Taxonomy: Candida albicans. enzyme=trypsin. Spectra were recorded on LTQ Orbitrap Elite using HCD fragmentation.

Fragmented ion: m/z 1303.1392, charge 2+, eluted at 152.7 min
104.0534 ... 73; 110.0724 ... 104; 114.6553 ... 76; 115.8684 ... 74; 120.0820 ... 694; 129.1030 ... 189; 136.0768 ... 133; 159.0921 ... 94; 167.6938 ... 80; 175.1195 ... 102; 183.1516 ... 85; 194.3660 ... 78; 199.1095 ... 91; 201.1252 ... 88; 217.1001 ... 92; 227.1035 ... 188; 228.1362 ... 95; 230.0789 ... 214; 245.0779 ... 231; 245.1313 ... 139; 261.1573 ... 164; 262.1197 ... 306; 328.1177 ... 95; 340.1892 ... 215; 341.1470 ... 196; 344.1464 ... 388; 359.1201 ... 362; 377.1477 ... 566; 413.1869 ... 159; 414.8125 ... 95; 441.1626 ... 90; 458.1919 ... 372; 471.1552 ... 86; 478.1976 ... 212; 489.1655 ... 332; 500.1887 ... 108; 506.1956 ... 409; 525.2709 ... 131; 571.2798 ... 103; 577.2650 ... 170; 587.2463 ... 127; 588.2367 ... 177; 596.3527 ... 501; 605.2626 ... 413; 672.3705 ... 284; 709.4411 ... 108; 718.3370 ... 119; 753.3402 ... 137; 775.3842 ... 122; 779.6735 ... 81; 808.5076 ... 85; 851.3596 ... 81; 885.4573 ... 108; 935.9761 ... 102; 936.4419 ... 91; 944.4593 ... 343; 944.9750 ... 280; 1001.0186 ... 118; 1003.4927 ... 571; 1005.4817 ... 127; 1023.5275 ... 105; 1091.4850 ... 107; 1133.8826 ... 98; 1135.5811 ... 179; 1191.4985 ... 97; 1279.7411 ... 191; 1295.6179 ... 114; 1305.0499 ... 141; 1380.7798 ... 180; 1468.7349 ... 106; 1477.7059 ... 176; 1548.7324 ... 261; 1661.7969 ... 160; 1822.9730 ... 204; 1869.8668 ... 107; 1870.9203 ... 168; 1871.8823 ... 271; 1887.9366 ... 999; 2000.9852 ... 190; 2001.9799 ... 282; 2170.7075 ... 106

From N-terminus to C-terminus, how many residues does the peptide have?
A total of 22 residues.

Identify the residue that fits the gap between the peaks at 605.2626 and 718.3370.
The residue matching the gap of 113.0744 is leucine or isoleucine (L/I), residue mass 113.0841.

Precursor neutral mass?
Applying (m/z − 1.00728) × 2 yields 2604.264 Da.

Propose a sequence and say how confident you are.
FNDEVLPELANFNVHLEESFNK
How sure: almost certain
Other contenders: none

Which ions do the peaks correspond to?
immonium H = 110.0724, immonium F = 120.0820, y1-18 = 129.1030, internal-PE-28 = 199.1095, internal-PE = 227.1035, internal-ND = 230.0789, internal-DE = 245.0779, y2 = 261.1573, b2 = 262.1197, internal-LPE = 340.1892, internal-DEV = 344.1464, internal-NDE = 359.1201, b3 = 377.1477, internal-NDEV = 458.1919, a4 = 478.1976, b4-17 = 489.1655, b4 = 506.1956, internal-PELAN = 525.2709, a5 = 577.2650, b5-18 = 587.2463, b5-17 = 588.2367, b5 = 605.2626, b6 = 718.3370, y6 = 753.3402, y16^2 = 944.4593, y17^2 = 1001.0186, y8 = 1003.4927, y12 = 1477.7059, y13 = 1548.7324, y14 = 1661.7969, y16-17 = 1870.9203, y16 = 1887.9366, y17 = 2000.9852, y17 isotope = 2001.9799

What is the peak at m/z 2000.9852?
The identity of the m/z 2000.9852 peak is y17: the last 17 residues (LPELANFNVHLEESFNK), charge 1+.

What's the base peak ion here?
The peak at m/z 1887.9366 is assigned to y16, which represents the last 16 residues (PELANFNVHLEESFNK), charge 1+.